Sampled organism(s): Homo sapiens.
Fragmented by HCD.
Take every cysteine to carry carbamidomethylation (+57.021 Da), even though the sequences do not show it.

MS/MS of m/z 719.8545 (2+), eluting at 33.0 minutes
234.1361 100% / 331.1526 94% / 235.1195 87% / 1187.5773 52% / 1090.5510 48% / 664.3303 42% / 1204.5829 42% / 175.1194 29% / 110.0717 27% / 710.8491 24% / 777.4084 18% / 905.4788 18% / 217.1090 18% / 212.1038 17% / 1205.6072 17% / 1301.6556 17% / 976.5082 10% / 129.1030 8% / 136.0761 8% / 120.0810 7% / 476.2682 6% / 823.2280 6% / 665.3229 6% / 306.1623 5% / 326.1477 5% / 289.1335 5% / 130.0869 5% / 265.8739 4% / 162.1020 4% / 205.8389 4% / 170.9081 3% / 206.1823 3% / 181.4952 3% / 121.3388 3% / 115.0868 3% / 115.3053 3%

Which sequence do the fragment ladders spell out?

The 2+ precursor at m/z 719.8545 corresponds to a neutral mass of 1437.694 Da.

y fragments, read from the C-terminus, starting with one water and one proton (19.018):
y1 175.1194: +156.1016 = R
y2 306.1623: +131.0429 = M
y4 476.2682: +170.1059 = tentatively A + V, or G + L/I, order unknown
y6 664.3303: +188.0621 = tentatively G + M, or S + T, order unknown
y7 777.4084: +113.0781 = L/I
y8 905.4788: +128.0704 = Q
y9 976.5082: +71.0294 = A
y10 1090.5510: +114.0428 = N
y11 1204.5829: +114.0319 = N
y12 1301.6556: +97.0727 = P
Remaining mass between the last y ion and MH+: 137.05 = H

Sequence with mass gaps: HPNNAQL[188.0621][170.1059]MR. L stands for leucine or isoleucine, which have the same mass.

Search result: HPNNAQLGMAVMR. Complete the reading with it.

The gap of 188.0621 is GM, calculated 188.062.
The gap of 170.1059 is AV, calculated 170.106.
Its calculated mass is 1437.697 Da, and the precursor gives 1437.694.

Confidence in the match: confident, 99%
Fragment annotation:
Imm-H	110.0717
y1	175.1194
internal PN	212.1038
b2-H2O	217.1090
b2	235.1195
y2-NH3	289.1335
y2	306.1623
internal PNN	326.1477
b3-H2O	331.1526
y4	476.2682
y6	664.3303
prec-H2O++	710.8491
y7	777.4084
y8	905.4788
y9	976.5082
y10	1090.5510
y11-NH3	1187.5773
y11	1204.5829
y12	1301.6556